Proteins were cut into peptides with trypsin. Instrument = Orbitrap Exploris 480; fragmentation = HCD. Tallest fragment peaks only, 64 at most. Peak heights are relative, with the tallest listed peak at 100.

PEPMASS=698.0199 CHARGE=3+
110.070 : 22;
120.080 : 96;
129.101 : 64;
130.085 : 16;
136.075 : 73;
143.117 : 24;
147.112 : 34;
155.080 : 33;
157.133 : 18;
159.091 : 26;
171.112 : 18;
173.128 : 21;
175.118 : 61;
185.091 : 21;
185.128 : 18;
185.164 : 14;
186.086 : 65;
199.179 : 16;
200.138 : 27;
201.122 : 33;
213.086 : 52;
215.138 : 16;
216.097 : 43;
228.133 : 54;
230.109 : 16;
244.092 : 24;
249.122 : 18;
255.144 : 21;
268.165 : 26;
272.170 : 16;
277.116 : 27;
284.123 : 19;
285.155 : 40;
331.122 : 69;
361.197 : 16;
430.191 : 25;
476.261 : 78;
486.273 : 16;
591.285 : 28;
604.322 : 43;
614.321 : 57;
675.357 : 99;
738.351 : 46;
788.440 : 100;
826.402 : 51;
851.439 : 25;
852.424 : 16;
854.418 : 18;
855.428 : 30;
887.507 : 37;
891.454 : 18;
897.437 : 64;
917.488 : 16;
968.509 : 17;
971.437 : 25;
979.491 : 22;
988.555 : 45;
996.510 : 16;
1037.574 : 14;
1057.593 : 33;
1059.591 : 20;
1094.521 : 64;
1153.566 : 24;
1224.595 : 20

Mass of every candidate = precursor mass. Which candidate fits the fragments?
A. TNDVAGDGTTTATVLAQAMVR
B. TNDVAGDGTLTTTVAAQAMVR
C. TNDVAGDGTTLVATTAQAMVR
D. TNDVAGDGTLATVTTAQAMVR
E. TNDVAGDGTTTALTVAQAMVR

TNDVAGDGTTTATVLAQAMVR, option A. b and y ions matched to peaks: 11 for A, 7 for B, 7 for C, 7 for D and 9 for E.

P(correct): 99%
Fragment assignments: 175.12: y1, 476.26: y4, 604.32: y5, 675.36: y6, 788.44: y7, 887.51: y8, 988.56: y9, 1059.59: y10, 216.10: b2, 331.12: b3, 430.19: b4, 486.27: y9-NH3 2+, 228.13: internal VAG, 244.09: internal AGD
Probable second peptide in the scan: GQVVPGLFAAGEITGGVHGGNR/3 at m/z 698.37, with 186.09: b2, 285.16: b3, 854.42: y9, 1153.57: y12, 1224.60: y13